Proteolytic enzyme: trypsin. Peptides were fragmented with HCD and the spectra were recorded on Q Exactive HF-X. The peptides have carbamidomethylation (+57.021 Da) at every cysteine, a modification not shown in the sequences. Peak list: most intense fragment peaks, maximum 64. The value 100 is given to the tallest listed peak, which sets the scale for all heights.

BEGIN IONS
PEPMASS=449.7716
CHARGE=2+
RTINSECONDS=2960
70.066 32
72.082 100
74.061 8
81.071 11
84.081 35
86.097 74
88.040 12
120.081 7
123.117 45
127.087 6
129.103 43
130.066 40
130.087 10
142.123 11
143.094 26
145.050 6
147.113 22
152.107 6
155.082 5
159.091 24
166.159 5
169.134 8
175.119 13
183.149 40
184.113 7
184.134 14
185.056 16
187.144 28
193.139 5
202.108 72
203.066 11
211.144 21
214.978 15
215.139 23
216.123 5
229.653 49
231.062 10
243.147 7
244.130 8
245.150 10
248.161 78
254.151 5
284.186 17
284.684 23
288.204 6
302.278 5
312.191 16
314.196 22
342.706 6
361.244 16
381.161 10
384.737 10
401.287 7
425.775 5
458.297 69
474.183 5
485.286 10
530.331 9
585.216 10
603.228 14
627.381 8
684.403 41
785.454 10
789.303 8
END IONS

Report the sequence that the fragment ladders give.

A precursor at m/z 449.7716 with charge 2+ means a neutral mass of 897.529 Da.

y series, read from the C-terminus, beginning at water plus a proton (19.018):
y1 175.119: +156.101 = R
y2 288.204: +113.085 = L/I
y3 401.287: +113.083 = L/I
y4 530.331: +129.044 = E
y5 627.381: +97.050 = P
y6 684.403: +57.022 = G
y7 785.454: +101.051 = T
Step from the last y ion to MH+: 113.08 = L/I

Match = LTGPELLR, mass (calc.) = 897.528 Da. The ladders do not distinguish L from I.

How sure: 0.99
Peak annotations:
| m/z | ion |
|---|---|
| 86.097 | imm L/I |
| 684.403 | y6 |
| 70.066 | imm P |
| 187.144 | a2 |
| 215.139 | b2 |
| 314.196 | y5^2 |
| 175.119 | y1 |
| 785.454 | y7 |
| 530.331 | y4 |
| 627.381 | y5 |
| 74.061 | imm T |
| 401.287 | y3 |
| 288.204 | y2 |
| 342.706 | y6^2 |
| 254.151 | b3-H2O |
Another precursor seems to contribute: DDDKEWVPITK, charge 3, m/z 449.23; its peaks: y1 147.113, b2 231.062, y2 248.161, y3 361.244, y4 458.297, b4 474.183, b5 603.228, b6 789.303